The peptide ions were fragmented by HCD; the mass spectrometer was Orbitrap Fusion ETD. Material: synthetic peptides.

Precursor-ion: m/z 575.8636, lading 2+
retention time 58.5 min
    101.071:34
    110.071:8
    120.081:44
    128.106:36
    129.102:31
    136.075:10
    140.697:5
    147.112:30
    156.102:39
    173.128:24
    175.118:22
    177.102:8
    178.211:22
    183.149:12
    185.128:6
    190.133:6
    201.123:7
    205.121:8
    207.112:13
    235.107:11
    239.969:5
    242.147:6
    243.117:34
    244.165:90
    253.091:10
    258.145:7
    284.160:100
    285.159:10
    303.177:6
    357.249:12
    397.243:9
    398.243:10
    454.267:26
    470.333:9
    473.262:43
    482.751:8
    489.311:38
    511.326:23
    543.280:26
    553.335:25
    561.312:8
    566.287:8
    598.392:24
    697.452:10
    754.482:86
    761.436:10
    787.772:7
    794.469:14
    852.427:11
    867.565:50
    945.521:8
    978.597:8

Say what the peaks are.
101.071 Q immonium, 128.106 a1+, 129.102 y1-H2O+, 147.112 y1+, 156.102 b1+, 242.147 int. QL, 244.165 y2+, 284.160 b2+, 285.159 int. GVQ, 357.249 y3+, 397.243 b3+, 398.243 int. QLGV, 454.267 b4+, 470.333 y4+, 553.335 b5+, 598.392 y5+, 697.452 y6+, 754.482 y7+, 794.469 b7+, 867.565 y8+, 978.597 y9-NH3+

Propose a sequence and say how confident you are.
[Acetyl]-LQLGVQLLPK
Assignment confidence: very likely, 90%
Alternatives: nothing close

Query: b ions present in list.
b1, b2, b3, b4, b5 and b7.

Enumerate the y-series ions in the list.
y1, y2, y3, y4, y5, y6, y7 and y8.